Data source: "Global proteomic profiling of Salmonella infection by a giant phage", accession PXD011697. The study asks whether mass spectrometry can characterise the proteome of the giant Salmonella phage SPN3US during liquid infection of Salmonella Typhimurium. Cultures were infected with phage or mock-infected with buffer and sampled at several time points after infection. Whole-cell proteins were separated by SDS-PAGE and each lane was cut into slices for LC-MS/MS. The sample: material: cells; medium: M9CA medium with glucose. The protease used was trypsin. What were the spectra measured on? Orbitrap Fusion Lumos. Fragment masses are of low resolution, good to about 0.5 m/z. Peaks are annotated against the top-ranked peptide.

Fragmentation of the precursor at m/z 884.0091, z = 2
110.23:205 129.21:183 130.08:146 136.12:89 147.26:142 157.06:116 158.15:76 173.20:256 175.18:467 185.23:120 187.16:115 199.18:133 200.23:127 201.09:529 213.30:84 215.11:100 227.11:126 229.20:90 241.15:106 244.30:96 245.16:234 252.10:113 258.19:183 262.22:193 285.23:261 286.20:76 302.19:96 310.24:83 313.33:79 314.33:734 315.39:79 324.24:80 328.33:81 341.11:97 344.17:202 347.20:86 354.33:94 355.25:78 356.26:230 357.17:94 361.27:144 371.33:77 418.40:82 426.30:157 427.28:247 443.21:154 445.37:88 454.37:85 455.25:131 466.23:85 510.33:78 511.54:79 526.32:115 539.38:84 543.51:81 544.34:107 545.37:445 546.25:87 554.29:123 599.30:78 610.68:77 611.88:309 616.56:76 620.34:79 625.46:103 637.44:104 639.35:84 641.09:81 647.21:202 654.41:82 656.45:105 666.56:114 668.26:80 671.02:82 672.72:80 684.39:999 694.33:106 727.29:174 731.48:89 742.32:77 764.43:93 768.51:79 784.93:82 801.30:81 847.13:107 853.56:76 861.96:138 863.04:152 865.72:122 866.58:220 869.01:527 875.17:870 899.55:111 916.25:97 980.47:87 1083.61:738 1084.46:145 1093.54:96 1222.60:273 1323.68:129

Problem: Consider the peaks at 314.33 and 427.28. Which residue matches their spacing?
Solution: Measured gap 112.95 versus residue mass 113.08: a match to leucine or isoleucine (L/I).

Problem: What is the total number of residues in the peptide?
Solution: Length: 17 residues.

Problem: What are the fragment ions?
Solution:
y1 +R: 175.18
y2 +S: 262.22
y3 +V: 361.27
y5 +AL: 545.37
y7 +GE: 731.48
y9 +PA: 899.55
y11 +PS: 1083.61
y12++ +R: 620.34
y13++ +T: 671.02
b2 +SI: 201.09
b3 +L: 314.33
b4 +I: 427.28
b6 +TR: 684.39
b11: 1093.54
b12++ +E: 611.88
y1-H2O: 157.06
y2-NH3: 245.16
y13-NH3: 1323.68
b5-H2O: 510.33
b6-H2O: 666.56
b7-NH3: 764.43
a2: 173.20
a6 or y6-H2O: 656.45
b12 or y12-NH3: 1222.60
precursor-H2O++: 875.17
y5 isotope: 546.25
y11 isotope: 1084.46

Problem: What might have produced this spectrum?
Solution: SILITRPSPAGEALVSR [high, 99%]

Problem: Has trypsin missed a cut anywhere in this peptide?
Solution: None.